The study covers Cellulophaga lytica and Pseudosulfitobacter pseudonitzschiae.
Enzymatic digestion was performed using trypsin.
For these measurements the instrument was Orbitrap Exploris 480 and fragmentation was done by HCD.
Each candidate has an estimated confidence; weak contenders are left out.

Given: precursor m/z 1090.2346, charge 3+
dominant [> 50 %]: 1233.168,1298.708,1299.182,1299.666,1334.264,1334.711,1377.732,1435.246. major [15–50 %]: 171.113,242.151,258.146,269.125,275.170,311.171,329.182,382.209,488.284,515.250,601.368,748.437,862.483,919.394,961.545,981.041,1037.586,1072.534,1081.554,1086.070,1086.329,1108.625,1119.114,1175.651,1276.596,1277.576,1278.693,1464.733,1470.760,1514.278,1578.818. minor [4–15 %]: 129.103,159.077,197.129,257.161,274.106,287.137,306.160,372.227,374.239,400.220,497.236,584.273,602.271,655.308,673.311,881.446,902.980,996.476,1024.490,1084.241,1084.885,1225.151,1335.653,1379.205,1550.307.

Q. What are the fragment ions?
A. 129.103 y1-H2O; 159.077 internal AS; 171.113 b2; 242.151 b3; 257.161 y2-H2O; 258.146 y2-NH3; 274.106 internal SAD; 275.170 y2; 287.137 internal GASA; 311.171 b4-H2O; 329.182 b4; 372.227 a5; 374.239 y3; 382.209 b5-H2O; 400.220 b5; 488.284 y4; 497.236 b6-H2O; 515.250 b6; 584.273 b7-H2O; 601.368 y5; 602.271 b7; 655.308 b8-H2O; 673.311 b8; 748.437 y6; 862.483 y7; 902.980 y16++; 919.394 b10; 961.545 y8; 981.041 y17++; 1024.490 b20++; 1037.586 y18++; 1072.534 b21-NH3++; 1084.241 precursor-H2O+++; 1108.625 y9; 1119.114 y19++; 1175.651 y20++; 1233.168 y21++; 1298.708 y22++; 1377.732 y24++; 1435.246 y25++; 1464.733 b14; 1470.760 y26++; 1514.278 y27++

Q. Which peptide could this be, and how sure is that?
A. LGASADSAMDLYLRPETAQGIFVNFLNVQK
Estimated confidence: near certain, 99%

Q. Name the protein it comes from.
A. Glycine--tRNA ligase (glyQS, F0RFH7, Cellulophaga lytica), residues 203 to 232.

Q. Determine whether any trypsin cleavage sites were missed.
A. No missed sites.